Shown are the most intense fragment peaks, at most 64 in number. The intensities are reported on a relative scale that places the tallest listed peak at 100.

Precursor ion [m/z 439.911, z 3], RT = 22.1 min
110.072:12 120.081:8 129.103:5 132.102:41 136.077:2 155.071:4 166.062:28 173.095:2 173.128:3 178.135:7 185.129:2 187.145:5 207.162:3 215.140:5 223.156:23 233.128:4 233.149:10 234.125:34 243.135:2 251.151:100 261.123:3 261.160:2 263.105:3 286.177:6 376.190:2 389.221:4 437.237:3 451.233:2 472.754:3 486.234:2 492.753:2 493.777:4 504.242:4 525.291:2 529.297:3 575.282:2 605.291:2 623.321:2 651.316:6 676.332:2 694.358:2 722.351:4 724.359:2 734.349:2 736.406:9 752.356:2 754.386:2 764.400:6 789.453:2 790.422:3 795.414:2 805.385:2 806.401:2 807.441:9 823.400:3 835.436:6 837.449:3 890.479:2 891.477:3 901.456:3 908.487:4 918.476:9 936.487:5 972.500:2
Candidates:
#1 LHPYKDFIATL: 0.99
Monoisotopic mass: 1316.7129 Da; Explained intensity: 57%; Bond coverage: 5 of 10; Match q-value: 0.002; Taxon: Homo sapiens; Measured neutral mass: 1316.711 Da; Order not shown by the fragments: L1-H2, P3-D6, I8-A9
Annotated peaks: 132.102 y1+ | 233.149 y2+ | 251.151 b2+ | 754.386 b6+ | 901.456 b7+ | 451.233 b7++ | 215.140 y2-H2O+ | 286.177 y3-H2O+ | 789.453 y7-H2O+ | 790.422 y7-NH3+ | 525.291 y9-H2O++ | 223.156 a2+ | 185.129 internal IA | 233.128 internal PY-CO | 261.123 internal PY | 261.160 internal FI | 389.221 internal PYK | 504.242 internal PYKD | 651.316 internal PYKDF | 764.400 internal PYKDFI | 110.072 imm(H) | 120.081 imm(F) | 136.077 imm(Y)

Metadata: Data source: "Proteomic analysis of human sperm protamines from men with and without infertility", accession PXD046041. The material is from Homo sapiens. Sample details: material: sperm; extract: acid-extracted protamines, gel bands of protamine 1 and 2. The protease used was trypsin. Which instrument? Orbitrap Fusion Lumos.